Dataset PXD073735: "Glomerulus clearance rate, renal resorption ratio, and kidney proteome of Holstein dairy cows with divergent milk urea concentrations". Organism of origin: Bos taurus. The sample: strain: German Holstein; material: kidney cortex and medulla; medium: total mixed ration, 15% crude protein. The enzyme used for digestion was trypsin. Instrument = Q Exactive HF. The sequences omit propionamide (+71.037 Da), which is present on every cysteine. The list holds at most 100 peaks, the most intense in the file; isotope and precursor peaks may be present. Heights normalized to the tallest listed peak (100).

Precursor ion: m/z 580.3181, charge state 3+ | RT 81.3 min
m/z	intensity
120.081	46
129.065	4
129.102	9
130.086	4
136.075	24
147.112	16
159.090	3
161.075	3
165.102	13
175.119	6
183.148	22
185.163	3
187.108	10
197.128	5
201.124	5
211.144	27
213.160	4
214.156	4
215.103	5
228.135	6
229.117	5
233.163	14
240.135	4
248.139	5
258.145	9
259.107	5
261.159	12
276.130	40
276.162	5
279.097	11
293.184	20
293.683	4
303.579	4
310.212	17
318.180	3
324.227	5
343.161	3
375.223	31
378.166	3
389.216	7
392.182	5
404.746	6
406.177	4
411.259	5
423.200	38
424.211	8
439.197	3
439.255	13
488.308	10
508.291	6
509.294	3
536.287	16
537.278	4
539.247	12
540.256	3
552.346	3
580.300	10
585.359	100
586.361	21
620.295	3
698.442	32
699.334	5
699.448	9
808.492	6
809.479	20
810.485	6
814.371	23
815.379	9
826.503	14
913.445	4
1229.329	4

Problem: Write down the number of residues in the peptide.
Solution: Residues: 14.

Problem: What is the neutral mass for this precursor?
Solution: Subtract 1.00728 from the m/z and multiply the result by 3: 1737.932 Da.

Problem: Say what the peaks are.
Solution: [(147.11, "y_1"), (375.22, "y_3"), (488.31, "y_4"), (585.36, "y_5"), (293.18, "y_5^2"), (698.44, "y_6"), (826.50, "y_7"), (276.13, "b_2"), (423.20, "b_3"), (536.29, "b_4"), (814.37, "b_6"), (913.45, "b_7"), (129.10, "y_1-H2O"), (130.09, "y_1-NH3"), (258.15, "y_2-H2O"), (808.49, "y_7-H2O"), (809.48, "y_7-NH3"), (404.75, "y_7-H2O^2"), (259.11, "b_2-NH3"), (406.18, "b_3-NH3"), (248.14, "a_2"), (508.29, "a_4"), (183.15, "internal-LP-CO"), (185.16, "internal-IV-CO"), (187.11, "internal-DV-CO"), (201.12, "internal-VE-CO"), (211.14, "internal-LP"), (213.16, "internal-IV"), (215.10, "internal-DV"), (228.14, "internal-VQ"), (229.12, "internal-VE"), (233.16, "internal-FL-CO"), (261.16, "internal-FL"), (279.10, "internal-YD"), (310.21, "internal-PIV"), (324.23, "internal-LPI"), (343.16, "internal-DVQ"), (378.17, "internal-YDV"), (389.22, "internal-QFL"), (392.18, "internal-LYD"), (439.26, "internal-PIVE"), (539.25, "internal-FLYD"), (120.08, "F immonium"), (136.08, "Y immonium"), (293.68, "y_5^2+i"), (509.29, "a_4+i"), (586.36, "y_5+i"), (699.45, "y_6+i"), (810.49, "y_7-NH3+i"), (815.38, "b_6+i")]

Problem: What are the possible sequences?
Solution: FQFLYDVQLPIVEK [very strong, 99%]

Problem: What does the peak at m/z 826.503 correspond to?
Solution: Identity of m/z 826.503: y_7 - the last 7 residues (QLPIVEK), charge 1+.

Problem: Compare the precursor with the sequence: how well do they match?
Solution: The calculated m/z is 580.3187, so the error is -1.0 ppm.

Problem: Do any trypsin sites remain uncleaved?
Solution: None were missed.